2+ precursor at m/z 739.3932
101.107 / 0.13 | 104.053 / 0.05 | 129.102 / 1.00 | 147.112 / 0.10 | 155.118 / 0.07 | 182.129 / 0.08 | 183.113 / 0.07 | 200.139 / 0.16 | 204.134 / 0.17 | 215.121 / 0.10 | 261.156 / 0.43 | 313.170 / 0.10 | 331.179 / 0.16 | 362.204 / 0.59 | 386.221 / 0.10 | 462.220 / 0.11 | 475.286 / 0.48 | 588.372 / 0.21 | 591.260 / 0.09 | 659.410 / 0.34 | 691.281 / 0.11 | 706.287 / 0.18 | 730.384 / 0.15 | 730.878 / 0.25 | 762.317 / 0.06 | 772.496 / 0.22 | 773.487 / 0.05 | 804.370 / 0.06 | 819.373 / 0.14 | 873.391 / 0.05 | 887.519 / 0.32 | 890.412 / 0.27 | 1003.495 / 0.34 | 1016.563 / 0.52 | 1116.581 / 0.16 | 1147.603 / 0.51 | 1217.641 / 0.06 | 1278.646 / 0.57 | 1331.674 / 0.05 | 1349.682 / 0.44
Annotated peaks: 101.107 [a1] | 104.053 [Imm-M] | 129.102 [y1-18] | 147.112 [y1] | 182.129 [b2-18] | 183.113 [b2-17] | 200.139 [b2] | 204.134 [y2] | 261.156 [y3] | 313.170 [b3-18] | 331.179 [b3] | 362.204 [y4] | 462.220 [b4] | 475.286 [y5] | 588.372 [y6] | 591.260 [b5] | 659.410 [y7] | 706.287 [b6] | 730.384 [prec-18^2] | 730.878 [prec-17^2] | 772.496 [y8] | 819.373 [b7] | 873.391 [b8-17] | 887.519 [y9] | 890.412 [b8] | 1003.495 [b9] | 1016.563 [y10] | 1116.581 [b10] | 1147.603 [y11] | 1278.646 [y12] | 1331.674 [b13] | 1349.682 [y13]
Matches:
1. KAMMEDIAILTGGK (prob. 0.99)
PTMs: none
Molecular formula: C63H112N16O20S2
Theoretical neutral mass: 1476.7680 Da
Matched intensity: 93%
Cleavages seen: 13 of 13
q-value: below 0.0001
Source protein: Chaperonin GroEL (groEL, B2UKV8)
Measured neutral mass: 1476.772 Da

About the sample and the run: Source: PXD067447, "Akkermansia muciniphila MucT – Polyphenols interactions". In terms of species, the sample is from Akkermansia muciniphila ATCC BAA-835. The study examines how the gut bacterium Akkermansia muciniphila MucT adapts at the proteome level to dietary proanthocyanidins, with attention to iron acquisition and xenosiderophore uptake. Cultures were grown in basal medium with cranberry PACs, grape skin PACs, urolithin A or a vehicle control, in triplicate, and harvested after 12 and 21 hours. Recorded for this sample: strain: MucT (ATCC BAA-835); material: cells; medium: basal medium; treatment: vehicle control; time: 12 h. Proteins were digested with trypsin. The measurements used Orbitrap Exploris 480 as the mass spectrometer and HCD for fragmentation.